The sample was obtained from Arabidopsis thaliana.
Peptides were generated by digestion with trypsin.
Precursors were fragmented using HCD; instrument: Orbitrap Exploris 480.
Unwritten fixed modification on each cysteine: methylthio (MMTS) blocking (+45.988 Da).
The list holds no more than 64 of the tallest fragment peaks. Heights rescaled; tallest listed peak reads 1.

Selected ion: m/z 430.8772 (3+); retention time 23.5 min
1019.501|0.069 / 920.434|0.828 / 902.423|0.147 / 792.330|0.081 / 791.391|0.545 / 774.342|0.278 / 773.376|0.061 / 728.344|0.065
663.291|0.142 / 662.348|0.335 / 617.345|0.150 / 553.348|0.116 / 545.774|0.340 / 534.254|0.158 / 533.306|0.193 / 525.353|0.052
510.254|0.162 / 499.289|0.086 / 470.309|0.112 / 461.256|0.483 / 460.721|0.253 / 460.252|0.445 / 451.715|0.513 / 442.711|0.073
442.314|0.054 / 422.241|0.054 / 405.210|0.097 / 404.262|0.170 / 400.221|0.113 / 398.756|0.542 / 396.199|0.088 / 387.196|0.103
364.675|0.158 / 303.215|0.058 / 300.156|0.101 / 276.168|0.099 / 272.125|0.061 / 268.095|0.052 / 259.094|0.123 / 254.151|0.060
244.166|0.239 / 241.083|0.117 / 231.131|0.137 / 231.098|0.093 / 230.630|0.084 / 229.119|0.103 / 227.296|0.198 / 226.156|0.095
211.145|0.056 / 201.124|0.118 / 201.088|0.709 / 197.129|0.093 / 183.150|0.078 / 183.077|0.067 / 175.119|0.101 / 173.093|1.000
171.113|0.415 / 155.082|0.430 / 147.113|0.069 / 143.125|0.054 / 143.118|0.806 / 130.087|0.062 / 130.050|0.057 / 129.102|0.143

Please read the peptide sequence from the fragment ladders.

A neutral mass of 1289.610 Da follows from the precursor at m/z 430.8772 with charge 3+.

y fragments, read from the C-terminus, starting with one water and one proton (19.018):
y1 147.113: +128.095 = K
y2 303.215: +156.102 = R
y3 404.262: +101.047 = T
y4 533.306: +129.044 = E
y5 662.348: +129.042 = E
y6 791.391: +129.043 = E
y7 920.434: +129.043 = E
y8 1019.501: +99.067 = V
MH+ exceeds the last y ion by 271.12, corresponding to possibly D + R

b series, N-terminal residue first, counted from a proton (1.007):
b2 201.088: +200.081 = possibly A + E
b3 272.125: +71.037 = A

Result: [200.081]AVEEEETRK, incomplete where a mass is shown.

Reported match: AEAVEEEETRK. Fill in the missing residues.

200.081 = AE (calculated 200.080)
Total: 1289.610 Da calculated, 1289.610 Da from the precursor.

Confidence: firm
Marked peaks: 147.113 y1; 303.215 y2; 404.262 y3; 533.306 y4; 662.348 y5; 791.391 y6; 396.199 y6++; 920.434 y7; 460.721 y7++; 1019.501 y8; 510.254 y8++; 545.774 y9++; 201.088 b2; 272.125 b3; 129.102 y1-H2O; 130.087 y1-NH3; 773.376 y6-H2O; 387.196 y6-H2O++; 902.423 y7-H2O; 451.715 y7-H2O++; 183.077 b2-H2O; 173.093 a2; 143.118 int AV-CO; 171.113 int AV; 201.124 int VE-CO; 229.119 int VE; 231.098 int ET; 241.083 int EE-H2O; 259.094 int EE; 300.156 int EAV